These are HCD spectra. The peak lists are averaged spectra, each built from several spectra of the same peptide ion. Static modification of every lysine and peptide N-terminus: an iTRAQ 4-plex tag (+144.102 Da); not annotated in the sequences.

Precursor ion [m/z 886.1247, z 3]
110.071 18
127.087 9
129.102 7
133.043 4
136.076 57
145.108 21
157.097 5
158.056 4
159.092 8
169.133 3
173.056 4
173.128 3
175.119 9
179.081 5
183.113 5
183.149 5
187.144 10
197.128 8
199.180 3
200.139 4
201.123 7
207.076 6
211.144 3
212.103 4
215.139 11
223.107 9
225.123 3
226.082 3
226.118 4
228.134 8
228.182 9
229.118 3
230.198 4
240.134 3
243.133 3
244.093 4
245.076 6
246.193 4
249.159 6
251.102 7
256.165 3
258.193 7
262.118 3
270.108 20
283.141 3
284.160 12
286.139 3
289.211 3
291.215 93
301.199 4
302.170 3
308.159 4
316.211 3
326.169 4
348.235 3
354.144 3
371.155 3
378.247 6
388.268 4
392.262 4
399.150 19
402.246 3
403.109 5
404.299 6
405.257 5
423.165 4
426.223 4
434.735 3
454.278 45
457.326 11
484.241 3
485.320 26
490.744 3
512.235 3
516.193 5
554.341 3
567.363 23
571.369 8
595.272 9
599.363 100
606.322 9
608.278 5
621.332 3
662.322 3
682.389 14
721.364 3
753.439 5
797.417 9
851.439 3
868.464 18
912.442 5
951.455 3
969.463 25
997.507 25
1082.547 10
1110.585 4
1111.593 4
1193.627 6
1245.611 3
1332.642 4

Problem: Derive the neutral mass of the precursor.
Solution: 2655.352 Da, calculated as (m/z − 1.00728) × 3.

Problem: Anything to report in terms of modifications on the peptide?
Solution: No, none.

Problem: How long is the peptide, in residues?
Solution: A total of 21 residues.

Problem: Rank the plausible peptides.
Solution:
* INLNPGDEITISYLGDDDLYK (0.99)

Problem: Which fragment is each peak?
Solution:
- 599.363: b4
- 291.215: y1
- 136.076: Y immonium
- 454.278: y2
- 485.320: b3
- 997.507: b8
- 969.463: y7
- 567.363: y3
- 145.108: intact tag
- 270.108: int. PGD
- 399.150: int. PGDE
- 868.464: b7
- 682.389: y4
- 284.160: int. TIS-18
- 457.326: a3
- 215.139: int. IT
- 1082.547: y8
- 187.144: int. IT-28
- 797.417: y5
- 223.107: int. SY-28
- 228.134: int. NL
- 571.369: a4
- 197.128: int. IT-18
- 201.123: int. IS
- 258.193: b1
- 251.102: int. SY
- 245.076: int. DE
- 1193.627: b10-18
- 912.442: y6
- 183.113: int. IS-18
- 403.109: int. GDDD
- 753.439: b6
- 1111.593: b9 13C
- 1110.585: b9
- 230.198: a1
- 1332.642: y10
- 173.056: int. GD
- 212.103: int. NP
- 200.139: int. NL-28
- 512.235: int. PGDEI
- 302.170: int. TIS
- 173.128: int. IS-28
- 229.118: int. DL
- 286.139: int. LGD
- 951.455: y7-18
- 225.123: int. EI-18
- 243.133: int. EI
- 851.439: b7-17
- 1245.611: y9

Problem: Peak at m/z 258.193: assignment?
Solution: The peak at m/z 258.193 belongs to b1, i.e. the first residue (I), charge 1+.

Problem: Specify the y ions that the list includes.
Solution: y1, y2, y3, y4, y5, y6, y7, y8, y9 and y10.

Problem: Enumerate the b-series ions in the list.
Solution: b1, b3, b4, b6, b7, b8 and b9.